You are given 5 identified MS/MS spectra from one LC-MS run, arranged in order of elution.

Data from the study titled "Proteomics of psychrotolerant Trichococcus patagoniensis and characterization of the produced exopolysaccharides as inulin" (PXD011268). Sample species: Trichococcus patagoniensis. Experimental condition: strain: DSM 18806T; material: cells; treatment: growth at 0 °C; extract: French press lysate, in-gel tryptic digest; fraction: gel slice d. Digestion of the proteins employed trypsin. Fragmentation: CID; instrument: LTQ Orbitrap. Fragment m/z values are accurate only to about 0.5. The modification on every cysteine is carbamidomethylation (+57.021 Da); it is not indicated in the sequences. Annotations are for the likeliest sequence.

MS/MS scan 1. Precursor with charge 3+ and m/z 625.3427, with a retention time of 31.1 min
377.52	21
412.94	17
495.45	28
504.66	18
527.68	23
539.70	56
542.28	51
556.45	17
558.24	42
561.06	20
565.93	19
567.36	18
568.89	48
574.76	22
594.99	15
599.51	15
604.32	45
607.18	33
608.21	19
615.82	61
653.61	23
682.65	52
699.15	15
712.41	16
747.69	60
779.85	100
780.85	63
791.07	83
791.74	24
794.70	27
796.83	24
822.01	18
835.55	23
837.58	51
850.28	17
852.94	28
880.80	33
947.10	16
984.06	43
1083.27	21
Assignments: y11 2+ at 539.70, b10 2+ at 542.28, b5 at 568.89, y13 2+ at 653.61, b15-H2O 2+ at 747.69, y8 at 791.07, y17 2+ at 880.80, y10 at 947.10, b10 at 1083.27
First choice: IDKIVINMGVGDAVSNTK, probability 0.90

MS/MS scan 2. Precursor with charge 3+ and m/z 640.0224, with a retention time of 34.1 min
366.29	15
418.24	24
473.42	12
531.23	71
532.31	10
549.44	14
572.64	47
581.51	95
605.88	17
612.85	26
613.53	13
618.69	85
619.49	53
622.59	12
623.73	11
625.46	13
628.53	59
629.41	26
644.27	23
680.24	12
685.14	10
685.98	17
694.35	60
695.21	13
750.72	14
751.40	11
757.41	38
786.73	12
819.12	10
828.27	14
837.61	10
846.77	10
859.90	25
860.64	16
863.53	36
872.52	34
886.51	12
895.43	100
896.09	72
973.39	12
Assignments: b6 2+ at 366.29, y3 at 418.24, b8 2+ at 473.42, y4 at 531.23, y4 iso1 at 532.31, b10 2+ at 581.51, y5 at 644.27, b12 2+ at 694.35, b13 2+ at 751.40, y6 at 757.41, y13 2+ at 786.73, y14 2+ at 859.90, b15-H2O 2+ at 863.53, y7 or b15 2+ at 872.52, y15 2+ at 895.43, y8 at 973.39
First choice: KAM(+15.99)LRDLTTDLLINER, probability 0.99

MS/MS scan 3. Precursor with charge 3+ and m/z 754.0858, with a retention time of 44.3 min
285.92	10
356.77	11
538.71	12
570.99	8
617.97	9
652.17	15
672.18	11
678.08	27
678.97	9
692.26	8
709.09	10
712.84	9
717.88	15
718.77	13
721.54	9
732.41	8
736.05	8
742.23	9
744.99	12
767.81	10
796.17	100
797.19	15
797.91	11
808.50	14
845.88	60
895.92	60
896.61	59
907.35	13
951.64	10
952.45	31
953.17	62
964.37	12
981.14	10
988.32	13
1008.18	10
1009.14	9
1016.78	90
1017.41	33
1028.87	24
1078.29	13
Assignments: y10 2+ at 617.97, y12 2+ at 717.88, y13 2+ at 767.81, y14 2+ at 796.17, b9-H2O at 808.50, y15 2+ at 845.88, y16 2+ at 895.92, y17 2+ at 952.45, y18 2+ at 988.32, y19 2+ at 1016.78
First choice: DLGALTVGVVTRPFTFEGPKR, probability 0.99

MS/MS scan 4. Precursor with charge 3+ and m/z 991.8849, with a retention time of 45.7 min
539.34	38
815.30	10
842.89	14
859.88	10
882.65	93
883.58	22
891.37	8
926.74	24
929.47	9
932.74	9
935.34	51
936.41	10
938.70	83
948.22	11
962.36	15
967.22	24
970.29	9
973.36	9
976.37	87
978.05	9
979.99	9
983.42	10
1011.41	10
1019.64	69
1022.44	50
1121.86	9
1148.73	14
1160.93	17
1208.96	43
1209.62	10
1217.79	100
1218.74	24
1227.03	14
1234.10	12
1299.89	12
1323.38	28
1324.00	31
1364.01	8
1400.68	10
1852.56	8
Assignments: y5 at 539.34, b18 2+ at 926.74, y9 at 935.34, y9 iso1 at 936.41, b19 2+ at 976.37, b20-H2O 2+ or b20-NH3 2+ at 1011.41, y10 at 1022.44, b23 2+ at 1160.93, b24-H2O 2+ at 1208.96, y24-H2O 2+ at 1234.10, b28 2+ at 1400.68
First choice: SKSDALQIAEAANLDLVLVSPNANPPVAR, probability 0.90

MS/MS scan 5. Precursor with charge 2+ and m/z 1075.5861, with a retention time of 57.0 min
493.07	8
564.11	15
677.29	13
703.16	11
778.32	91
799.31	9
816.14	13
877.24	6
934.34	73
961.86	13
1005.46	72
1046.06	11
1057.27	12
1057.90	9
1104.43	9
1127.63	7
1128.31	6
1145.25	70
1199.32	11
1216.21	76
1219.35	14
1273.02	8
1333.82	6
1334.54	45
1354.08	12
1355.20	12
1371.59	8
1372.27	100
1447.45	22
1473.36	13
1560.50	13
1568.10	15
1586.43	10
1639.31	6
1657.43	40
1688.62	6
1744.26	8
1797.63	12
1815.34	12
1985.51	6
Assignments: y5 at 493.07, y6 at 564.11, y7 at 677.29, b6 at 703.16, y8 at 778.32, b7-NH3 at 799.31, b7 at 816.14, y9 at 877.24, y10 at 934.34, y19 2+ at 961.86, y11 at 1005.46, b9 at 1046.06, y12 at 1104.43, b10-NH3 at 1128.31, b10 at 1145.25, b11-NH3 at 1199.32, b11 at 1216.21, y13 at 1219.35, y14 at 1334.54, b13 at 1372.27, y15 at 1447.45, b14 at 1473.36, y16 at 1560.50, b15 at 1586.43, b16 at 1657.43, y17 at 1688.62, b18-H2O at 1797.63
First choice: NIYAQLIDDVAGVTLASASTK, probability 0.90